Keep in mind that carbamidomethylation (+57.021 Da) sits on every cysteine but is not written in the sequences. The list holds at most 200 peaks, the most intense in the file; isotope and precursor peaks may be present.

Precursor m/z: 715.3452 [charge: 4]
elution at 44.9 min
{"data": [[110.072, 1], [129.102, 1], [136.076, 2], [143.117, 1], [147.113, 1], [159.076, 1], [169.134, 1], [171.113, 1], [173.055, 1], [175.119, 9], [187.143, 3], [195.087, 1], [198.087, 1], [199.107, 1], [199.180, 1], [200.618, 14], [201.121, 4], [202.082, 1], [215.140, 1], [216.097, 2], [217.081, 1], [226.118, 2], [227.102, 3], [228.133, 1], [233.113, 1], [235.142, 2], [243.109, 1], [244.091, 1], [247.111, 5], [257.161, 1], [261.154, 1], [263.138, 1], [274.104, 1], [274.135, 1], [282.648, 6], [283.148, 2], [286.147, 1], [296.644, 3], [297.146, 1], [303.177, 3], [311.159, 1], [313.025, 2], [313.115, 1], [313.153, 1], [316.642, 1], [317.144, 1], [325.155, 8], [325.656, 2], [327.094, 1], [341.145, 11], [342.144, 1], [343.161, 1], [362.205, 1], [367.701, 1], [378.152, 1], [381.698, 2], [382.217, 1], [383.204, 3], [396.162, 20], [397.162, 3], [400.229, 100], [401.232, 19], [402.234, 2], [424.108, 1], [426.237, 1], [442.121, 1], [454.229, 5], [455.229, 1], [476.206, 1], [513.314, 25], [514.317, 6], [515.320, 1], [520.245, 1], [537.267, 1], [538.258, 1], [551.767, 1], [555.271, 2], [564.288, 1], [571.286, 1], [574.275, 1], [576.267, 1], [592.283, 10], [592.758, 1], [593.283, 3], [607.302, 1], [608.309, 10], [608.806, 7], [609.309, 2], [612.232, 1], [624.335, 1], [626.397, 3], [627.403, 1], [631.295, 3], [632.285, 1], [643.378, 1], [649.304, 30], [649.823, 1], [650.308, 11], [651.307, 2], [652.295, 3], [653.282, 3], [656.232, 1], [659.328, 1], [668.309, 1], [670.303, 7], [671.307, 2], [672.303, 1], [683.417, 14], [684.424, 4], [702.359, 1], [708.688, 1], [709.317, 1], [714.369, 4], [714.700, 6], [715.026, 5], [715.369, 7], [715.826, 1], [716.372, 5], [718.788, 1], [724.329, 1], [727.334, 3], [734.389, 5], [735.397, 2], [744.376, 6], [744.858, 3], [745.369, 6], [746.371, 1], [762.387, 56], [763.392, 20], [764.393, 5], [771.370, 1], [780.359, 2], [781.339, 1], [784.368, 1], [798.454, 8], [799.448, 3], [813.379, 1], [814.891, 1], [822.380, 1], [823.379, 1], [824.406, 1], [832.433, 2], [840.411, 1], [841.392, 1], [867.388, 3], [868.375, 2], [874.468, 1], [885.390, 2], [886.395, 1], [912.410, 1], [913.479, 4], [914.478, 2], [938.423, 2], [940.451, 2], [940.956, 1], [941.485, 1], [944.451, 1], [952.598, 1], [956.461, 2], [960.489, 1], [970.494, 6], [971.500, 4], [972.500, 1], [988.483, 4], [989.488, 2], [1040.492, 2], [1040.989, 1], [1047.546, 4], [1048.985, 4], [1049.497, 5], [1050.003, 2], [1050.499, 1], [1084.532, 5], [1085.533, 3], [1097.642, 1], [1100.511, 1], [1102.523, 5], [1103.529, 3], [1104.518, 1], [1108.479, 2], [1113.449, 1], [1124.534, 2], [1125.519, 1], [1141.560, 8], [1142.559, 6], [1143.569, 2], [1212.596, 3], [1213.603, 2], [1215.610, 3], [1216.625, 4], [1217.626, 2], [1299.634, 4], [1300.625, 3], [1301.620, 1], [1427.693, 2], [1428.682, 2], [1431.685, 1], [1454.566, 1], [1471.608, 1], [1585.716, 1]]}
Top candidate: HGSNPVGLPENLTN(deam)GASAGNGDDGLIPQR
Posterior probability: 99%
Chemical formula: C118H188N38O45
Calculated mass: 2857.3591 Da
Precursor neutral mass: 2857.352 Da
Fragment matches:
- y3, 400.229
- b8, 762.387
- b7, 649.304
- y4, 513.314
- b4, 396.162
- b8+i, 763.392
- y3+i, 401.232
- y3^2, 200.618
- y6, 683.417
- b7+i, 650.308
- internal PEN, 341.145
- b12^2, 608.309
- b6, 592.283
- y1, 175.119
- b7^2, 325.155
- y11, 1141.560
- b12^2+i, 608.806
- internal PENLTN(deam), 670.303
- y9, 970.494
- b8-H2O, 744.376
- y4+i, 514.317
- y11+i, 1142.559
- b11, 1102.523
- a8, 734.389
- internal LPEN, 454.229
- b5^2, 247.111
- y10, 1084.532
- b8+2i, 764.393
- y6+i, 684.424
- y8, 913.479
- y21^2, 1048.985
- y9+i, 971.500
- b10, 988.483
- y13, 1299.634
- y3^2+i, 201.121
- y3-NH3, 383.204
- internal PE, 227.102
- y2, 303.177
- b7-H2O, 631.295
- b4+i, 397.162
- b12, 1215.610
- y12, 1212.596
- b6^2, 296.644
- b11+i, 1103.529
- y5, 626.397
- b6+i, 593.283
- internal LT-CO, 187.143
- b15^2, 744.858
- y10+i, 1085.533
- internal PQ, 226.118
- b12^2+2i, 609.309
- a8+i, 735.397
- y3+2i, 402.234
- internal GAS, 216.097
- y8+i, 914.478
- y15, 1427.693
- b8^2, 381.698
- b7^2+i, 325.656
- y11-NH3, 1124.534
- b7+2i, 651.307
- internal PENLTN(deam)+i, 671.307
- y12+i, 1213.603
- b10+i, 989.488
- y11+2i, 1143.569
- b24-NH3^2, 1108.479
- internal LT, 215.140
- b2, 195.087
- internal LPEN+i, 455.229
- a10, 960.489
- a6, 564.288
- y5+i, 627.403
- b17-H2O^2, 814.891
- b14, 1431.685
- internal NL, 228.133
- internal EN, 244.091
- internal GL-CO, 143.117
- internal GAS-H2O, 198.087
- y4^2, 257.161
- y17-H2O^2, 813.379
- y2-NH3, 286.147
- b4-H2O, 378.152
- y4+2i, 515.320
- y9+2i, 972.500
- b7-NH3^2, 316.642
- b11^2, 551.767
- y11^2, 571.286
- b13-H2O^2, 649.823
- imm(H), 110.072
- b6-H2O, 574.275
- internal N(deam)G, 173.055
- internal SN, 202.082
- y3-H2O, 382.217
- b16-H2O^2, 771.370
- y17^2, 822.380
- internal AS, 159.076
- internal TN(deam)G, 274.104
- internal TN(deam), 217.081
- internal PE-CO, 199.107
- internal GL, 171.113
- b6^2+i, 297.146
- internal AGN, 243.109

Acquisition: Organism of origin: Homo sapiens. For digestion, trypsin was used. The fragmentation method was HCD.